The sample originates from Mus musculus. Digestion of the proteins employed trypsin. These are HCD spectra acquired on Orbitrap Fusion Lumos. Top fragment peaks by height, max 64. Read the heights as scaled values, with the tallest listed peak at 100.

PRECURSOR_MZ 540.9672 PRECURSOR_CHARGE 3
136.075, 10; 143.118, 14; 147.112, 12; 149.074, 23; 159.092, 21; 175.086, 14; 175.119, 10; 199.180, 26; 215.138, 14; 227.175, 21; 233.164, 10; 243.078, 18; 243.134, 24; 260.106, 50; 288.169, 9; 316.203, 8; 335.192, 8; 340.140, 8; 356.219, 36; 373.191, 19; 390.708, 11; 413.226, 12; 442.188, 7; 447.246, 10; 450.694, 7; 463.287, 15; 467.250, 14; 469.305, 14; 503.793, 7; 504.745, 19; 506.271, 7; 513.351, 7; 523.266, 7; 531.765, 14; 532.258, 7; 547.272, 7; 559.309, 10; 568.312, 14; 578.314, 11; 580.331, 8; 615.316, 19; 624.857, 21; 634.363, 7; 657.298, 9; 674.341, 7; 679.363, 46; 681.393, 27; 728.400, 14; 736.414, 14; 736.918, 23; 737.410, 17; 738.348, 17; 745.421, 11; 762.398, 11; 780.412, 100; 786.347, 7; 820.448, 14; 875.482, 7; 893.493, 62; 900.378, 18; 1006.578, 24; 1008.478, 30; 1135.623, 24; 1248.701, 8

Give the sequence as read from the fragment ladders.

Charge 3+ and m/z 540.9672 put the neutral mass of the precursor at 1619.880 Da.

y series from the C-terminal end, starting value H2O + H+ (19.018):
y1 147.112: +128.094 = K
y3 335.192: +188.080 = possibly G + M, or S + T
y4 463.287: +128.095 = K
y5 578.314: +115.027 = D
y6 679.363: +101.049 = T
y7 780.412: +101.049 = T
y8 893.493: +113.081 = L/I
y9 1006.578: +113.085 = L/I
y10 1135.623: +129.045 = E
y11 1248.701: +113.078 = L/I
Delta (MH+ - last y): 372.19 = a stretch that the mass alone does not identify

In the b series, reading runs from the N-terminus and begins at a proton (1.007):
b2 260.106: +259.099 = possibly C(+57.02) + V, or M + Q
b3 373.191: +113.085 = L/I
b5 615.316: +242.125 = possibly E + L/I, or K + N
b6 728.400: +113.084 = L/I

Combined: {259.099}LLELLTTDK{188.080}K. These steps give only the mass of each gap. Leu and Ile weigh the same, so both are written L.

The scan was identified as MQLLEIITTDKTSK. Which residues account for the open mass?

MQ weighs 259.099, for the gap of 259.099.
TS weighs 188.080, for the gap of 188.080.
Calculated mass 1619.880 Da; observed 1619.880 Da.

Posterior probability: 99%
Identified fragments:
ion	m/z
y_7	780.412
y_8	893.493
b_2	260.106
y_6	679.363
int LLE	356.219
y_12++	681.393
int LL-CO	199.180
y_9	1006.578
int LE	243.134
y_10	1135.623
y_13-NH3++	736.918
y_11++	624.857
y_3-H2O++	159.092
int LL	227.175
b_5	615.316
b_3	373.191
b_2-NH3	243.078
y_4	463.287
y_13-H2O++	736.414
b_6	728.400
y_10++	568.312
int IT	215.138
int LLEI	469.305
y_1	147.112
y_7++	390.708
y_5	578.314
y_13++	745.421
y_7-H2O	762.398
y_10-H2O++	559.309
y_8++	447.246
y_11	1248.701
y_3	335.192
y_9++	503.793
y_8-H2O	875.482